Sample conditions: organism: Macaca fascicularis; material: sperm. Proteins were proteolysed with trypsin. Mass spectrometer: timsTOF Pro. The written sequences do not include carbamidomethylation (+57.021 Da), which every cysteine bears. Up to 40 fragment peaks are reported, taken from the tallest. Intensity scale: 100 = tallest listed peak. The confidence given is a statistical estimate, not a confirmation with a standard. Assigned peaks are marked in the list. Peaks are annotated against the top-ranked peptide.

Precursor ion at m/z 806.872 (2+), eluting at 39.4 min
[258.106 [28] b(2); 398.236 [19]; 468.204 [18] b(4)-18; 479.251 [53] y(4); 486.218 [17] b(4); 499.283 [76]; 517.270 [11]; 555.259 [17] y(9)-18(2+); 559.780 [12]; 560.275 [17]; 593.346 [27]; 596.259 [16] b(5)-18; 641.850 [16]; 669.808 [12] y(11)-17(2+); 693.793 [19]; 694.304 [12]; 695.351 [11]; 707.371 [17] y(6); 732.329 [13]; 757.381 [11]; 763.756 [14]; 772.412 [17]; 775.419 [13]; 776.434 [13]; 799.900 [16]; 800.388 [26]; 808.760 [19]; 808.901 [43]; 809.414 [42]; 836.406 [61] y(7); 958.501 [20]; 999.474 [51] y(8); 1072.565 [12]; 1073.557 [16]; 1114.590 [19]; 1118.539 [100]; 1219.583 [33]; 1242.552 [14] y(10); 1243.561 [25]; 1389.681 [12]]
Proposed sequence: EQLDQYEDLGFQK
Certainty: confident, 99%
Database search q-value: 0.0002; Observed mass: 1611.729 Da; Order taken from the database: E1-Q2, D8-L9, G10-K13